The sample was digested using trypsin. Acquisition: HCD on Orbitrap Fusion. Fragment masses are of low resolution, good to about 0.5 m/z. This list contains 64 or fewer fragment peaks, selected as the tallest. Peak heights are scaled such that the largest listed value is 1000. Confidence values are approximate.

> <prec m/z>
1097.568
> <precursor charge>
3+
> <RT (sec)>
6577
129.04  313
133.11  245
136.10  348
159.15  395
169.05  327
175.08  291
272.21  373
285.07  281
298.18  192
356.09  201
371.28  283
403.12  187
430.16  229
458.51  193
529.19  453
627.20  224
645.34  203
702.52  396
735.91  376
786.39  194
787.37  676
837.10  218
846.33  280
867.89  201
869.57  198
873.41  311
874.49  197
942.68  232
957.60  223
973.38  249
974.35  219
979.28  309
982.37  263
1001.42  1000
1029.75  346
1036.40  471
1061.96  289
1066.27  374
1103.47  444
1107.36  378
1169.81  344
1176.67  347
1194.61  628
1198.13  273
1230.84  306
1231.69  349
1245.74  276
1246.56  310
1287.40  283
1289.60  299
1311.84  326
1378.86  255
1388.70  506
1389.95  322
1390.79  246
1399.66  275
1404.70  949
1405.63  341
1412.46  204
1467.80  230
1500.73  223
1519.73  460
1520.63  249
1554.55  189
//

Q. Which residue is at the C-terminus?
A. Arginine, symbol R.

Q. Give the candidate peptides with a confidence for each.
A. SVSSSLSDARDALVNAVVDPLSAYSSAVASVPR, 99%

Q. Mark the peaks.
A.
m/z 136.10: Imm-Y
m/z 159.15: a(2)+
m/z 169.05: b(2)-H2O+
m/z 175.08: y(1)+
m/z 272.21: y(2)+
m/z 371.28: y(3)+
m/z 430.16: b(5)-H2O+
m/z 529.19: y(5)+
m/z 645.34: b(13)++
m/z 786.39: y(8)+
m/z 787.37: b(16)++
m/z 837.10: b(17)++
m/z 873.41: y(9)+
m/z 874.49: y(9)+ 13C
m/z 973.38: b(10)-NH3+
m/z 1001.42: y(20)++
m/z 1036.40: y(10)+
m/z 1107.36: y(11)+
m/z 1176.67: b(12)+
m/z 1194.61: y(12)+
m/z 1289.60: b(13)+
m/z 1388.70: b(14)+
m/z 1404.70: y(14)+
m/z 1405.63: y(14)+ 13C
m/z 1519.73: y(15)+
m/z 1520.63: y(15)+ 13C